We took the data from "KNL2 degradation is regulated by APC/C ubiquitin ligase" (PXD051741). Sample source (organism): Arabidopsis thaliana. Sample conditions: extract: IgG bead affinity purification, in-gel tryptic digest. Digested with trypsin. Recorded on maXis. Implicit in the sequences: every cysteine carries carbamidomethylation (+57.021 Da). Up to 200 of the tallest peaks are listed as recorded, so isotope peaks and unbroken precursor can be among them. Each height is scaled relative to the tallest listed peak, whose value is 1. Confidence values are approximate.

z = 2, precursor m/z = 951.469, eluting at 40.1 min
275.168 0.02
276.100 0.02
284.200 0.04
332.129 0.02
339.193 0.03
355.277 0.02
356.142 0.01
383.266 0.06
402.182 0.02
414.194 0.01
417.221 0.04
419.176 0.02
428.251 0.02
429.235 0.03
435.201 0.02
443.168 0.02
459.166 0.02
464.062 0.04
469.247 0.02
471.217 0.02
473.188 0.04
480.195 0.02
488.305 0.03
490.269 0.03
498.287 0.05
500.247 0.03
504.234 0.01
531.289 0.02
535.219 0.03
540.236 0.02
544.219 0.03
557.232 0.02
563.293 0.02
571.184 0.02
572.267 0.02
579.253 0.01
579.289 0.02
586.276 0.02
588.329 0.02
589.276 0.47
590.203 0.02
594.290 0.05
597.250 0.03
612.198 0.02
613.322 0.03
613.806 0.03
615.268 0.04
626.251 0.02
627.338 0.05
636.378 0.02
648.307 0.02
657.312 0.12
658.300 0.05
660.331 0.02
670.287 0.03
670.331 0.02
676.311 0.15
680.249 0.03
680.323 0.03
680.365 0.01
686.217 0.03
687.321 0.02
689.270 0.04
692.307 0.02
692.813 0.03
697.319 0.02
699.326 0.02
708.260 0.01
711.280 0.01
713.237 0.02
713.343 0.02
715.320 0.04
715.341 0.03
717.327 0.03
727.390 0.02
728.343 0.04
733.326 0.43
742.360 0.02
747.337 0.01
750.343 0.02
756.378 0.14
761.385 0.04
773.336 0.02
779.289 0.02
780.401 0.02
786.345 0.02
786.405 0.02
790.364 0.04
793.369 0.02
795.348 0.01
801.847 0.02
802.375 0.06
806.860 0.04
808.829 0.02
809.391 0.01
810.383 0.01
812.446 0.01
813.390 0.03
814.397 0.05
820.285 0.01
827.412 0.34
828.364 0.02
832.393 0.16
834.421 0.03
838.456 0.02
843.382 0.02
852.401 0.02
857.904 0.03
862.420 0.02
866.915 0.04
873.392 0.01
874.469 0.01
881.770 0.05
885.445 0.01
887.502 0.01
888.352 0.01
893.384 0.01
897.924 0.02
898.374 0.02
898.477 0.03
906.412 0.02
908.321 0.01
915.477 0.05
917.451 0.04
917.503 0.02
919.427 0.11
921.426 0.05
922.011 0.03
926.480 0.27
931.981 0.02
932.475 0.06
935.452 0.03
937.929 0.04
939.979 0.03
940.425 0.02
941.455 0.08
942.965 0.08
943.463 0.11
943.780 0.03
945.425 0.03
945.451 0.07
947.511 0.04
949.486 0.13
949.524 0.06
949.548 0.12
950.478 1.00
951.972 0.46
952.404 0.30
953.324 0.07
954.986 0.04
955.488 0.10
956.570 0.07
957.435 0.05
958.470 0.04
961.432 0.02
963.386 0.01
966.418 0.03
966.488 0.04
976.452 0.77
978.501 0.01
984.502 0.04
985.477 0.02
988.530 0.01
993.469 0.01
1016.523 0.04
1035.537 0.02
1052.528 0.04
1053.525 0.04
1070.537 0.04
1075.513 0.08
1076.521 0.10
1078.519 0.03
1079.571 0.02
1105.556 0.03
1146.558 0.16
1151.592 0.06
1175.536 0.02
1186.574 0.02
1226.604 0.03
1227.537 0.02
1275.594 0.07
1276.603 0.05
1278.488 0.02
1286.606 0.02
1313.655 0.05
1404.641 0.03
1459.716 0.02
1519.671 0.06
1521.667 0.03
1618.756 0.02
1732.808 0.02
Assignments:
- 275.17: y3
- 284.20: b3
- 383.27: b4
- 435.20: y4
- 443.17: internal-PGCGA
- 473.19: internal-VDEE
- 498.29: b5
- 589.28: y6
- 627.34: b6
- 658.30: y7-H2O
- 676.31: y7
- 715.32: y8-H2O
- 733.33: y8
- 756.38: b7
- 809.39: b8-H2O
- 814.40: y9-H2O
- 827.41: b8
- 832.39: y9
- 857.90: y18-NH3++
- 919.43: y10
- 926.48: b9
- 942.97: precursor-NH3++
- 943.46: precursor-NH3++ iso1
- 976.45: y11
- 1052.53: b11-H2O
- 1053.53: b11-H2O iso1
- 1070.54: b11
- 1075.51: y12
- 1076.52: y12 iso1
- 1146.56: y13
- 1151.59: b12-H2O
- 1275.59: y14
- 1276.60: y14 iso1
- 1313.66: b14
- 1404.64: y15
- 1519.67: y16
- 1618.76: y17
ID: AVLVDEEAVGSVGSPGCGAK (0.99)
Modifications: only the fixed ones
Elemental formula: C79H132N22O30S
Calculated mass: 1900.9200 Da